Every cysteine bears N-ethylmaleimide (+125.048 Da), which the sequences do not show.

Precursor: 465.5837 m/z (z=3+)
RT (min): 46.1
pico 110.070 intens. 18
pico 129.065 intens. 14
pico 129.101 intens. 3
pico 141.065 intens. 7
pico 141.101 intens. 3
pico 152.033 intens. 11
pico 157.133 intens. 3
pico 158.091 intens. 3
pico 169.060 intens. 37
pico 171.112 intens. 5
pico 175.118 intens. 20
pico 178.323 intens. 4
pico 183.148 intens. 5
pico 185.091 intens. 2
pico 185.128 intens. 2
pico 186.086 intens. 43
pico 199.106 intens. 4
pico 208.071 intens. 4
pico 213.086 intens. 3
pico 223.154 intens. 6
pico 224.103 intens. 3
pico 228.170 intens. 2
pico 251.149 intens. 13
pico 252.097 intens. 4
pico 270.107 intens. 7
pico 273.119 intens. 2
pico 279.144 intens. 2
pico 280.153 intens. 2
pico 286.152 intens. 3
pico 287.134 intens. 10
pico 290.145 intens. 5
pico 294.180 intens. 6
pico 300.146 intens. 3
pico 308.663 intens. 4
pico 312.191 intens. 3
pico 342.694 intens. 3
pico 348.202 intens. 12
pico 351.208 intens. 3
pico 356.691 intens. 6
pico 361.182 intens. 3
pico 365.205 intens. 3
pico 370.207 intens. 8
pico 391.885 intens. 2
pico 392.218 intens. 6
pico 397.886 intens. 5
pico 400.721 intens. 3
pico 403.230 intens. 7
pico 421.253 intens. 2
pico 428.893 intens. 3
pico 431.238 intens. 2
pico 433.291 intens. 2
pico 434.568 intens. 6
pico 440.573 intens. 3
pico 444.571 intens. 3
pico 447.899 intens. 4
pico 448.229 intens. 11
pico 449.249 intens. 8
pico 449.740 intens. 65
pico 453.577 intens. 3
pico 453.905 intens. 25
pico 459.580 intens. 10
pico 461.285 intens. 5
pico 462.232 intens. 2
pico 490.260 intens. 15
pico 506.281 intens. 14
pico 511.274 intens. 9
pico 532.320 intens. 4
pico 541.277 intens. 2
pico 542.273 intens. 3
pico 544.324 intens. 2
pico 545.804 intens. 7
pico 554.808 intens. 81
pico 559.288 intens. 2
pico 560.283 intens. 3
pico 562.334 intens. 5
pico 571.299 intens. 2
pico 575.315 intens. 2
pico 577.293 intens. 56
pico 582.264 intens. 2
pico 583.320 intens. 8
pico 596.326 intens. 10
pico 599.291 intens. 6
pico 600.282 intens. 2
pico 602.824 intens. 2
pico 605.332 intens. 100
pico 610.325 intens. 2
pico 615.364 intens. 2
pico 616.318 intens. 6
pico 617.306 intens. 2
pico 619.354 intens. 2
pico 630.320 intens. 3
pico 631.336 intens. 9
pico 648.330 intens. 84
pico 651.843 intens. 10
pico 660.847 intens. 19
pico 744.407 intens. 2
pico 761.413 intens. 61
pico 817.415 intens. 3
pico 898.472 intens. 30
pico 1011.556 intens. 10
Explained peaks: 175.118: y1+ +R, 290.145: y2+ +D, 403.230: y3+ +L, 490.260: y4+ +S, 577.293: y5+ +S, 648.330: y6+ +A, 761.413: y7+ +L, 898.472: y8+ +H, 449.740: y8++, 1011.556: y9+ +L, 506.281: y9++, 554.808: y10++ +P, 370.207: y10+++, 605.332: y11++ +T, 186.086: b2+ +GQ, 287.134: b3+ +T, 273.119: y2-NH3+, 559.288: y5-H2O+, 630.320: y6-H2O+, 545.804: y10-H2O++, 596.326: y11-H2O++, 660.847: y12-NH3++, 169.060: b2-NH3+, 270.107: b3-NH3+, 616.318: b6-H2O+, 617.306: b6-NH3+, 308.663: b6-H2O++, 365.205: b7-H2O++, 400.721: b8-H2O++, 158.091: a2+, 459.580: prec-H2O+++, 157.133: int LA-CO, 171.112: int TP-CO, 185.128: int LA, 199.106: int TP, 223.154: int LH-CO, 251.149: int LH, 294.180: int TPL-H2O, 312.191: int TPL, 348.202: int PLH, 449.249: int TPLH, 461.285: int PLHL, 532.320: int PLHLA, 619.354: int PLHLAS, 110.070: imm H
Top candidate: GQTPLHLASSLDR (secure)
Modified residues: none
Theoretical neutral mass: 1393.7314 Da
Precursor mass error: -1.5 ppm
Explained intensity: 77%
Cleavages seen: 11 of 12

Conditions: Organisms in this study: Yarrowia lipolytica and Rhodotorula toruloides. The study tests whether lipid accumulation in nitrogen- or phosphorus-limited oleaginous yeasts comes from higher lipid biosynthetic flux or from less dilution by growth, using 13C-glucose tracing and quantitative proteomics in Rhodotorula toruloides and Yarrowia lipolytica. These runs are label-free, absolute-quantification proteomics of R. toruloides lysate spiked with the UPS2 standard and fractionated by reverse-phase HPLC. Sample details: strain: IFO0880; material: cells; method: label-free data-dependent acquisition, Orbitrap Fusion Lumos. Digested with trypsin. Spectra were acquired by HCD fragmentation.